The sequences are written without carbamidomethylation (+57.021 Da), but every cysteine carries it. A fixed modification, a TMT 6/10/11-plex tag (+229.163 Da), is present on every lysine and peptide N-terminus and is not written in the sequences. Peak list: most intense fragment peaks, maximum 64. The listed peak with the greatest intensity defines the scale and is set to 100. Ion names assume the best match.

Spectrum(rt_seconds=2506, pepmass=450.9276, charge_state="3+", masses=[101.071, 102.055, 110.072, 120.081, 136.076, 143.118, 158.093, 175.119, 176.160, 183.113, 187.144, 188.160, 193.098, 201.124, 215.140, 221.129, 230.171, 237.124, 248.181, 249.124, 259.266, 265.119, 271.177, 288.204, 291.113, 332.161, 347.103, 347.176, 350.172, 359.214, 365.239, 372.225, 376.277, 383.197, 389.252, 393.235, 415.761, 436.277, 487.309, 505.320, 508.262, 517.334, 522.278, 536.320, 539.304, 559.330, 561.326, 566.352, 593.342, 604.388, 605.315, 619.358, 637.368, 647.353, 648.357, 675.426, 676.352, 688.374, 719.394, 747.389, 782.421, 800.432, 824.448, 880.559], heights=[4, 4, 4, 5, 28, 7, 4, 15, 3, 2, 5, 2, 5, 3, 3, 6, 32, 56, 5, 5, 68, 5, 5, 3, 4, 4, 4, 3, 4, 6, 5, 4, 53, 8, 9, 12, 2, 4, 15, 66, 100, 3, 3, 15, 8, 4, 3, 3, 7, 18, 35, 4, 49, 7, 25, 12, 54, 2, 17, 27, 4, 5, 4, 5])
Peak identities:
376.277 y1 +K
505.320 y2 +E
604.388 y3 +V
675.426 y4 +A
393.235 b1 +Y
508.262 b2 +D
605.315 b3 +P
676.352 b4 +A
747.389 b5 +A
487.309 y2-H2O
365.239 a1
648.357 a4
719.394 a5
102.055 imm. E
136.076 imm. Y
230.171 cleaved tag
Best hit: YDPAAVEK 0.99
Mods: only the fixed ones
Molecular formula: C56[13C]8H101N11[15N]2O18
Backbone bonds with an ion: 7 of 7
From protein: Valine--tRNA ligase (valS, Q05873)
Location: 12-19

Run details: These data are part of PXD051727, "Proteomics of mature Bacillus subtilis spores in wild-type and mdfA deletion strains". Species: Bacillus subtilis PY79. Sample conditions: strain: PY79; material: mature spores; extract: high pH reversed-phase peptide fraction; fraction: 2. enzyme=trypsin. Data were collected on Orbitrap Fusion.